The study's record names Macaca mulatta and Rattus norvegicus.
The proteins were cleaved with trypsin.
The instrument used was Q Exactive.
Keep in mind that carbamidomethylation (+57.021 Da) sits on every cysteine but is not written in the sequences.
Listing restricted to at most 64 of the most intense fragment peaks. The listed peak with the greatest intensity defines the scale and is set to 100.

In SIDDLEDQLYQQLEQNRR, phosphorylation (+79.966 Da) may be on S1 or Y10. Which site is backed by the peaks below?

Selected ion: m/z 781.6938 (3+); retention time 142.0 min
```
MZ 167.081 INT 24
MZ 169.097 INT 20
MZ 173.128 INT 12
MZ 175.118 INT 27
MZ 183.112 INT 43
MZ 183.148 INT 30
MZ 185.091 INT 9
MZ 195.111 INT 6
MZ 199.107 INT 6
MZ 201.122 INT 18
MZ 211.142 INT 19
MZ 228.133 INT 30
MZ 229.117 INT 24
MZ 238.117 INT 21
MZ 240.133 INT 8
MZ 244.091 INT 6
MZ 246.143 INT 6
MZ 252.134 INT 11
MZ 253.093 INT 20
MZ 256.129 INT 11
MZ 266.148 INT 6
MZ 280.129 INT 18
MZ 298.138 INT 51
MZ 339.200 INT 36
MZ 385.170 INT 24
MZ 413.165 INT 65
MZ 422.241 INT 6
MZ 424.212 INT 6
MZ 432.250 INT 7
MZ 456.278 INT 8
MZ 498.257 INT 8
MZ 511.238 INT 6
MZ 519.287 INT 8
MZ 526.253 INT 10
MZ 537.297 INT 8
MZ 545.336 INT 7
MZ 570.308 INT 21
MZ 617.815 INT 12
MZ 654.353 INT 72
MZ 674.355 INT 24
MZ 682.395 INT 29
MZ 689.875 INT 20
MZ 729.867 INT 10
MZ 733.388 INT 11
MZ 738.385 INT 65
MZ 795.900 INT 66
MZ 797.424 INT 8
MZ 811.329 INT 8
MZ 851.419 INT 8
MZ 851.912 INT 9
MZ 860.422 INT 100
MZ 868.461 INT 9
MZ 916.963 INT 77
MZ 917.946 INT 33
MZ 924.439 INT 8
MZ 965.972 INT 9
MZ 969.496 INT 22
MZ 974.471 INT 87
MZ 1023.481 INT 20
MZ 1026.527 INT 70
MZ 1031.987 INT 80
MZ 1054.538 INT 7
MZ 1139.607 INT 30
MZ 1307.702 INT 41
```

The location is S1: S[+79.9663]IDDLEDQLYQQLEQNRR. y13++ at 860.422, y15++ at 974.471 and y16++ at 1031.987 will fit S1 but will not fit Y10.

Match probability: 0.99
Peak identities: y1 175.12, b2-H3PO4 183.11, int ID-CO 201.12, int ID 229.12, int DQ 244.09, a2 253.09, b3-H3PO4 298.14, b4-H3PO4 413.17, b5-H3PO4 526.25, y9++ 617.82, y10++ 674.36, y11-NH3++ 729.87, y11++ 738.39, y12++ 795.90, y13-H2O++ 851.42, y13-NH3++ 851.91, y13++ 860.42, y14++ 916.96, y15++ 974.47, y16-NH3++ 1023.48, y16++ 1031.99, y8-NH3 1054.54